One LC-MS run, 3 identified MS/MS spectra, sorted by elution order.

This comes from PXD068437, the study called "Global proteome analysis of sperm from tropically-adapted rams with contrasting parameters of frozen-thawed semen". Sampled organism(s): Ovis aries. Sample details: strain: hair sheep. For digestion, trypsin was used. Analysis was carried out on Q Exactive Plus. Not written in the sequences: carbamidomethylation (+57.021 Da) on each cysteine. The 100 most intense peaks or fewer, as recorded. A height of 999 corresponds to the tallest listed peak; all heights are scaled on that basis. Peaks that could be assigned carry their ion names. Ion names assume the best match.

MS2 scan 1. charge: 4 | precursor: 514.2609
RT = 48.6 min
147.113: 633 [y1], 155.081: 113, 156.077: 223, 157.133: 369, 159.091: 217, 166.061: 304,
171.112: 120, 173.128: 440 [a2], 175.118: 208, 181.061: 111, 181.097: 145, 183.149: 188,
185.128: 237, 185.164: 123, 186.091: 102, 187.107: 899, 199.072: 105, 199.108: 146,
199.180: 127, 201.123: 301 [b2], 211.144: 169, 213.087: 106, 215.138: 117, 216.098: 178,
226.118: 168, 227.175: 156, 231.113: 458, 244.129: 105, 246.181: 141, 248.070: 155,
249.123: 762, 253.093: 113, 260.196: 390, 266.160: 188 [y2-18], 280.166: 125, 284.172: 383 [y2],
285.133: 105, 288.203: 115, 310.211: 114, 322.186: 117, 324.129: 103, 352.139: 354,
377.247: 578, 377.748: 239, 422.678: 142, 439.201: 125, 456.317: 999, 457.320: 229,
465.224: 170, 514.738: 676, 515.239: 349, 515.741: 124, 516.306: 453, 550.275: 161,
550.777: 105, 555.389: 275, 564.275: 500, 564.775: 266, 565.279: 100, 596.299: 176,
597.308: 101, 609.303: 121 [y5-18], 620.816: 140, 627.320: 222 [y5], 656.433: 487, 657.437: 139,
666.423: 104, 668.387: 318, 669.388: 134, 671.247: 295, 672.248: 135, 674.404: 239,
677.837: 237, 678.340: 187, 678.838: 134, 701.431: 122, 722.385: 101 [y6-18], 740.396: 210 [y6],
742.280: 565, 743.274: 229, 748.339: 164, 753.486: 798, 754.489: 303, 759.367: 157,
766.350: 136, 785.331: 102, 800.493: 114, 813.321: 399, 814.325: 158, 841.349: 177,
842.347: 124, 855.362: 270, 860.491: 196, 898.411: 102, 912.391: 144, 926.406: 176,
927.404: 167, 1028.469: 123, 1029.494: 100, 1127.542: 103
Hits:
  LSQEFHSLEDKLDLDHK: high, 90%
Cleavages seen: 5 of 16 | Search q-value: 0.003 | Precursor neutral mass: 2053.014 Da | Order taken from the database: L1-S2, Q3-K11, D13-D15

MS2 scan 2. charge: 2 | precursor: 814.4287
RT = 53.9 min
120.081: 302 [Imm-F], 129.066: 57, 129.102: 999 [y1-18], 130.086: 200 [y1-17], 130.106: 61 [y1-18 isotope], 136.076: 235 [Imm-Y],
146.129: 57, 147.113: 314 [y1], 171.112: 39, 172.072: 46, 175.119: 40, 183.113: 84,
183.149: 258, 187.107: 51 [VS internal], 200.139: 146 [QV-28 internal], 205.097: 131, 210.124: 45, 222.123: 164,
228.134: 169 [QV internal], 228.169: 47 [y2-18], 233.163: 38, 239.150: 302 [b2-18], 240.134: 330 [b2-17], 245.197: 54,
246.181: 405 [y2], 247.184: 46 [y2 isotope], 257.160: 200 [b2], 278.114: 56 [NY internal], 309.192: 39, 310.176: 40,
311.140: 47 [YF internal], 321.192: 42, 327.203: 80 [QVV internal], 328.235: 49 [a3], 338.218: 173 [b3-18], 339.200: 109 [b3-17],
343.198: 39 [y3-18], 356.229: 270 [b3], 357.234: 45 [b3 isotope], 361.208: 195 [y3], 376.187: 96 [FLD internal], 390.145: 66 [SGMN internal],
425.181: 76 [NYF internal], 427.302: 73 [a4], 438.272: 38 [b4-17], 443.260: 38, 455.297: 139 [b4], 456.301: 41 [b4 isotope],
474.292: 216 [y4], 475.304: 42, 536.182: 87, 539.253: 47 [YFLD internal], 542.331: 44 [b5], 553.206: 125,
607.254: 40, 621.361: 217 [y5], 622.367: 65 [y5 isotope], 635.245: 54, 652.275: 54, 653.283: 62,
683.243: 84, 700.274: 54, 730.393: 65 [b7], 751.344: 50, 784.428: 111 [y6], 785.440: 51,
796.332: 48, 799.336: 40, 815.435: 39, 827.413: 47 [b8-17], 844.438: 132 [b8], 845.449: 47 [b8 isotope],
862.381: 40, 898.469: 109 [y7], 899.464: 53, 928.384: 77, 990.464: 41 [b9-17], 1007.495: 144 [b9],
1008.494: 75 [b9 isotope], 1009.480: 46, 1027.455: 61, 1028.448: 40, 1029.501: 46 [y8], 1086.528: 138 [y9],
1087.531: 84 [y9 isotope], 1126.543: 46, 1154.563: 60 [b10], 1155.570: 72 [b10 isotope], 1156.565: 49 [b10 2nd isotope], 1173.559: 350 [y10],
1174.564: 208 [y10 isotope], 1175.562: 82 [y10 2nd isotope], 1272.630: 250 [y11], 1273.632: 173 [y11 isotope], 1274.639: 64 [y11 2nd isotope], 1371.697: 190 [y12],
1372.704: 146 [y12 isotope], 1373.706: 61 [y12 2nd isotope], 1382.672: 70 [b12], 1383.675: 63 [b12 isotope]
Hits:
  KQVVSGMNYFLDVK: very high, 99%
Cleavages seen: 12 of 13 | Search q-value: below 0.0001 | Precursor neutral mass: 1626.843 Da | Order taken from the database: K1-Q2

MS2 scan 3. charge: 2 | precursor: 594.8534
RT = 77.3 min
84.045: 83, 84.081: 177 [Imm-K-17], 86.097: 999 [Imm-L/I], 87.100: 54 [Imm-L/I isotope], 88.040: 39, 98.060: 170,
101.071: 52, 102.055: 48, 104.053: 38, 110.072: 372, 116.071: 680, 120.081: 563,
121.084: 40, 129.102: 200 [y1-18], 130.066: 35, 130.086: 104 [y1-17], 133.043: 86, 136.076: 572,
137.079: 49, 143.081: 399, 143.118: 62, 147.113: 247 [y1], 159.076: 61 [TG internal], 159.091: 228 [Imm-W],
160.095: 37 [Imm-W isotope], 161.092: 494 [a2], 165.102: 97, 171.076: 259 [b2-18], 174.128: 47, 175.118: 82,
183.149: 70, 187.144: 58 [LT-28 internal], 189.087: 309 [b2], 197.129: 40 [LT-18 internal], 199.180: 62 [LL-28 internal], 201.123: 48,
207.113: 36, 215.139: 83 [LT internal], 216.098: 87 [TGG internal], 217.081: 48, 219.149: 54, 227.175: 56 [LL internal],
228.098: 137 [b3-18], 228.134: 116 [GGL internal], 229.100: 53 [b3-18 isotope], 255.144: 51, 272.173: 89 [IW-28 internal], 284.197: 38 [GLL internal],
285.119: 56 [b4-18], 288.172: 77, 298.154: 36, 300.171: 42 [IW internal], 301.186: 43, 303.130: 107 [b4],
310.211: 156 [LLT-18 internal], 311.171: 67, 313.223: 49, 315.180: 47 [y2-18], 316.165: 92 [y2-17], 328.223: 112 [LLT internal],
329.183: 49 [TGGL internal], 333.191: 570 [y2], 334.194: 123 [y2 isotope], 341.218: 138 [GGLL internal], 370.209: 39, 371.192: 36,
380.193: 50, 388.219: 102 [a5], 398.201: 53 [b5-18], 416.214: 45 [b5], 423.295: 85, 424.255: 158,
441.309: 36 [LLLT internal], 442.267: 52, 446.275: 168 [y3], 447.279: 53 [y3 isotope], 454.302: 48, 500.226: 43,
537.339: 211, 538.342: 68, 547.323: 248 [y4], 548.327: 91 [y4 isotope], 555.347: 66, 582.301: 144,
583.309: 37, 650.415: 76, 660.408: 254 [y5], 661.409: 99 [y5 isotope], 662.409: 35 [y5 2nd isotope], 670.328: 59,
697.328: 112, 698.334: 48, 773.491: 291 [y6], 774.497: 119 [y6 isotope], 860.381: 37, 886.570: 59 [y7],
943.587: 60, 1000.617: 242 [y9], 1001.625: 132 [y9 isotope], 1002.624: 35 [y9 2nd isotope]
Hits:
  STGGLLLTIWK: very high, 99%
Cleavages seen: 8 of 10 | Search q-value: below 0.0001 | Precursor neutral mass: 1187.692 Da | Order taken from the database: S1-T2